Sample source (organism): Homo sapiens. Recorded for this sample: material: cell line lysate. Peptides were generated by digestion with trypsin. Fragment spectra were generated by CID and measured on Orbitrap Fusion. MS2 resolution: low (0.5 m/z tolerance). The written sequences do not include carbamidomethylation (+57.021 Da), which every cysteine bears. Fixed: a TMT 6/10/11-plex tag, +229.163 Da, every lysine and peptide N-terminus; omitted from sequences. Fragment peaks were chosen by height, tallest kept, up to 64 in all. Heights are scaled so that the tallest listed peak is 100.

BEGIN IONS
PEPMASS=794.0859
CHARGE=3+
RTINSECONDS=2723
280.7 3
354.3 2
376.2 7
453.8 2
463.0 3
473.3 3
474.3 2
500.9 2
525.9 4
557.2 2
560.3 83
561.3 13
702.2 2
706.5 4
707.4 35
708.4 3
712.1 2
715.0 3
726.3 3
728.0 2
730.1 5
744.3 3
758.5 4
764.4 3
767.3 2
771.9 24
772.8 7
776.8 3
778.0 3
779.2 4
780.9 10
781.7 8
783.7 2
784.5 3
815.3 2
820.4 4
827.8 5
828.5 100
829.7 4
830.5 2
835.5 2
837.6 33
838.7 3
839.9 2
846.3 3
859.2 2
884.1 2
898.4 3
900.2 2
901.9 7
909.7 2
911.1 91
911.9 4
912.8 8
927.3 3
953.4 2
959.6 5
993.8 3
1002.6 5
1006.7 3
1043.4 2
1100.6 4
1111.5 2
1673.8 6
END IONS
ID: TWVQDQLDDETLFPSK (prob. 0.99)
Modified residues: only the fixed ones; Molecular formula: C102[13C]8H168N22[15N]2O34; Precursor error: -0.2 ppm; Explained intensity: 75%; Bonds covered: 7 of 15; Precursor neutral mass: 2379.236 Da; Specificity: one end was not made by the enzyme
Matched peaks:
- y1+, 376.2
- y3+, 560.3
- y3++, 280.7
- y4+, 707.4
- y4++, 354.3
- y5+, 820.4
- y7++, 525.9
- b4+, 744.3
- b7+, 1100.6
- b11++, 780.9
- b12+, 1673.8
- b12++, 837.6
- b13++, 911.1
- b4-H2O+, 726.3
- b11-H2O++, 771.9
- b12-H2O++, 828.5
- b13-H2O++, 901.9
- y3+ M+1, 561.3
- y4+ M+1, 708.4